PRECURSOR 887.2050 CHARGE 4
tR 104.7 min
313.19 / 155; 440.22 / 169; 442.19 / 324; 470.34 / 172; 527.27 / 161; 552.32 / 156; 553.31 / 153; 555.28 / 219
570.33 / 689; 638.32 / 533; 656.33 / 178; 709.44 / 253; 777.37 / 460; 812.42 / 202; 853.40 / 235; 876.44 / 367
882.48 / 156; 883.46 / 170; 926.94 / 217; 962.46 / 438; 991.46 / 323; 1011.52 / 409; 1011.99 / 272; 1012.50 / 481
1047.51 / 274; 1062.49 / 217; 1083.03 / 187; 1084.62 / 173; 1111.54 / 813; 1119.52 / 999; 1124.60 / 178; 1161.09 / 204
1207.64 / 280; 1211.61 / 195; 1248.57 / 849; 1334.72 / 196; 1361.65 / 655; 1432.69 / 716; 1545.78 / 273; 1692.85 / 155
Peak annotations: {"527.27": "y4", "777.37": "y6", "876.44": "y7", "991.46": "y8", "1062.49": "y9", "1119.52": "y10", "1248.57": "y11", "1361.65": "y12", "1432.69": "y13", "1545.78": "y14", "1692.85": "y15", "926.94": "y16^2+", "962.46": "y17^2+", "1011.99": "y18^2+", "1047.51": "y19^2+", "1083.03": "y20^2+", "1111.54": "y21^2+", "1161.09": "y22^2+", "1211.61": "y23^2+", "313.19": "b3", "570.33": "b6", "882.48": "b10", "1011.52": "b11", "1124.60": "b12", "440.22": "b5-17", "552.32": "b6-18", "553.31": "b6-17", "1207.64": "b13-18", "442.19": "int PGSAE", "555.28": "int PGSAEL", "1012.50": "y18^2+ M+1"}
Ranking:
1. LQASGLPGSAELTVGAAVAC(cam)FLALEGADVSYTNHR [0.99]
Elemental formula: C154H245N43O51S
Calculated mass: 3544.7620 Da
Mass error: +8.1 ppm
Explained intensity: 84%
Bonds covered: 23 of 34
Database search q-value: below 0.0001
From protein: E3 ubiquitin-protein ligase MIB2 (MIB2, Q96AX9)
Location: 735-769
Order not shown by the fragments: L1-A3, S4-L6, P7-A10, S30-Y31, T32-R35

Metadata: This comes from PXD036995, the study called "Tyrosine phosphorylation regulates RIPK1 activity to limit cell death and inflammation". Biological source: Homo sapiens. Proteins were cut into peptides with trypsin. The mass spectrometer used was Orbitrap Fusion, with HCD as the fragmentation method.